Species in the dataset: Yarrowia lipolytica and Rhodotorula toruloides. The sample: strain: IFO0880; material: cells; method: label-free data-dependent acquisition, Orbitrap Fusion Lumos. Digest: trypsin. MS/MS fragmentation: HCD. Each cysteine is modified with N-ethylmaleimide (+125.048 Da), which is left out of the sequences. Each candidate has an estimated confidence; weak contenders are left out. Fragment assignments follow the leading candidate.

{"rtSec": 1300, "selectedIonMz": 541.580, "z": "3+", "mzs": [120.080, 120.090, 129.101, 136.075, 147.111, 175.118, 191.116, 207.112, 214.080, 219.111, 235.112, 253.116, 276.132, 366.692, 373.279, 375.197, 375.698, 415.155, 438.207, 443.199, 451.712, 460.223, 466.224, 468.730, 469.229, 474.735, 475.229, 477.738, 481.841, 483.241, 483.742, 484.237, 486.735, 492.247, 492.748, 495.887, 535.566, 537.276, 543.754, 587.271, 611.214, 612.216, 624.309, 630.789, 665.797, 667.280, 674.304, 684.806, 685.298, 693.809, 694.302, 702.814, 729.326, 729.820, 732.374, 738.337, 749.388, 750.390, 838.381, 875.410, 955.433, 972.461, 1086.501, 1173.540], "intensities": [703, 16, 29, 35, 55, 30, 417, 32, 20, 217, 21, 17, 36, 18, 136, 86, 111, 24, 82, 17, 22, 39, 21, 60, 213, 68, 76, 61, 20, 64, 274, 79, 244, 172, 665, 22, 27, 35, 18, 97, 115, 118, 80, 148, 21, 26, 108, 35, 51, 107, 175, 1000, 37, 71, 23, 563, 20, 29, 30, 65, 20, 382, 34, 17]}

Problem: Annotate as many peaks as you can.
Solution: 175.118: y1 +R | 537.276: y5 | 624.309: y6 +S | 875.410: y8 +HN | 438.207: y8^2+ | 972.461: y9 +P | 486.735: y9^2+ | 1086.501: y10 +N | 543.754: y10^2+ | 1173.540: y11 +S | 587.271: y11^2+ | 630.789: y12^2+ +S | 674.304: y13^2+ +S | 702.814: y14^2+ +G | 738.337: y15^2+ +A | 219.111: b2 +FA | 276.132: b3 +G | 443.199: b9^2+ | 955.433: y9-17 | 665.797: y13-17^2+ | 693.809: y14-18^2+ | 694.302: y14-17^2+ | 729.326: y15-18^2+ | 729.820: y15-17^2+ | 191.116: a2 | 120.080: immonium F

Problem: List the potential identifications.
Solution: FAGSSSNPHNSSGFAR, confident, 99%

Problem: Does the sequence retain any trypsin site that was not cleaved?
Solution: None were missed.

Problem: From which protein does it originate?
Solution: Proteophosphoglycan 5 (AAT19DRAFT_14114, A0A2T0AAR9, Rhodotorula toruloides), residues 235 to 250 (not unique: other genes encoding it, 1).

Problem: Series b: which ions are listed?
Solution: b2, b3 and b9.

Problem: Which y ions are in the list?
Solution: y1, y5, y6, y8, y9, y10, y11, y12, y13, y14 and y15.